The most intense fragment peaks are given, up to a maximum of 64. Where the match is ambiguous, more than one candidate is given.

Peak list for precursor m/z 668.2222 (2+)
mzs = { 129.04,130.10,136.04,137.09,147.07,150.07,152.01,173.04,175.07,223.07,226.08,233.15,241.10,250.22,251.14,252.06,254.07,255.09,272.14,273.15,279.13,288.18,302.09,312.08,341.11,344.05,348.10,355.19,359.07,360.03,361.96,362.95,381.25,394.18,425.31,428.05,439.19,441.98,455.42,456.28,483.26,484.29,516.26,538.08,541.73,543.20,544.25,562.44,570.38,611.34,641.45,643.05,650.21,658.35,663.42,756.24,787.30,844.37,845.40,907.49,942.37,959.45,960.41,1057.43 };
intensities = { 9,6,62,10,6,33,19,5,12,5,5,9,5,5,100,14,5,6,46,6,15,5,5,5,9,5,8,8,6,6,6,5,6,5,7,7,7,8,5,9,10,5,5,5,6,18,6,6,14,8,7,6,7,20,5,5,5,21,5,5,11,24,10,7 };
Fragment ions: [(175.07, "y1 +R"), (272.14, "y2 +P"), (439.19, "y3 +S(ph)"), (756.24, "y6 +DSD"), (942.37, "y8 +GE"), (1057.43, "y9 +D"), (279.13, "b2 +DY"), (254.07, "y2-H2O"), (255.09, "y2-NH3"), (341.11, "y3-H3PO4"), (456.28, "y4-H3PO4"), (543.20, "y5-H3PO4"), (658.35, "y6-H3PO4"), (787.30, "y7-H3PO4"), (844.37, "y8-H3PO4"), (959.45, "y9-H3PO4"), (251.14, "a2"), (136.04, "imm(Y)"), (544.25, "y5-H3PO4 M+1"), (845.40, "y8-H3PO4 M+1"), (960.41, "y9-H3PO4 M+1")]
Leading candidate: DYDGEDSDS(ph)PR 98%
Chemical formula: C49H71N14O28P
Monoisotopic mass: 1334.4300 Da
Precursor error: -0.1 ppm
Intensity explained: 56%
Bond coverage: 6 of 10
Source protein: Serine/threonine-protein kinase MRCK alpha (Cdc42bpa, Q3UU96)
Location: 1672-1682
Organism: Mus musculus
Neutral mass: 1334.430 Da
Order not fixed by the main ion series: D1-Y2, G4-E5, D6-D8

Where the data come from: The material is from Mus musculus. Which instrument? Orbitrap Fusion Lumos. MS2 resolution: low (0.5 m/z tolerance).